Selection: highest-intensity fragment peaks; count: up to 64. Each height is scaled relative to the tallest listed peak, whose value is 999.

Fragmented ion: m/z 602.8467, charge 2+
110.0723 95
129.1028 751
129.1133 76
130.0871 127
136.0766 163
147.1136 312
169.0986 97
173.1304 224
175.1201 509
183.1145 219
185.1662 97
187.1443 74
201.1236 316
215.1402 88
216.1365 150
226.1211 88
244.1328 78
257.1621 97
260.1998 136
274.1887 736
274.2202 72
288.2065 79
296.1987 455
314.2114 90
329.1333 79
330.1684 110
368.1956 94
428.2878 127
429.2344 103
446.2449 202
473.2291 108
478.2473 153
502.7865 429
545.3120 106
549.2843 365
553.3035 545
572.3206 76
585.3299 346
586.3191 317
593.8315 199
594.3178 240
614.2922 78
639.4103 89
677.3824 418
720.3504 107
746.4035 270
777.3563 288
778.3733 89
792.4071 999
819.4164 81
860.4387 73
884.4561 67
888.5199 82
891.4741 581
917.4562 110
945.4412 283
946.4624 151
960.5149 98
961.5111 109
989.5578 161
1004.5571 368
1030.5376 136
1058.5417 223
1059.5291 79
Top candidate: VTLVDKAAMTR
Certainty: confident
Close rivals: none
Modified residues: none
Formula: C51H93N15O16S
Monoisotopic mass: 1203.6645 Da
Precursor mass error: +11.9 ppm
Share of listed intensity explained: 50%
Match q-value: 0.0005
Organism: Acididesulfobacillus acetoxydans
Measured neutral mass: 1203.679 Da
What each peak is: 129.1133: immonium R; 173.1304: a(2); 175.1201: y(1); 183.1145: b(2)-H2O; 187.1443: int(TL-CO); 201.1236: b(2); 215.1402: int(TL); 216.1365: int(DK-CO); 244.1328: int(DK); 296.1987: b(3)-H2O; 314.2114: b(3); 429.2344: int(TLVD); 446.2449: y(8) 2+; 478.2473: y(4); 502.7865: y(9) 2+; 549.2843: y(5); 553.3035: y(10) 2+; 593.8315: parent-H2O 2+; 594.3178: parent-NH3 2+; 677.3824: y(6); 792.4071: y(7); 891.4741: y(8); 1004.5571: y(9)

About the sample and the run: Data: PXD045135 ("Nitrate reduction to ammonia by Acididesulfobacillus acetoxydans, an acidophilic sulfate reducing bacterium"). Source organism: Acididesulfobacillus acetoxydans. Experimental condition: strain: DSM 29876; material: cells; medium: anoxic basal medium with glycerol and yeast extract; time: mid-exponential phase; treatment: nitrate as electron acceptor (20 mM nitrate). Digestion was done with trypsin. Data were collected with HCD fragmentation on Orbitrap Exploris 480.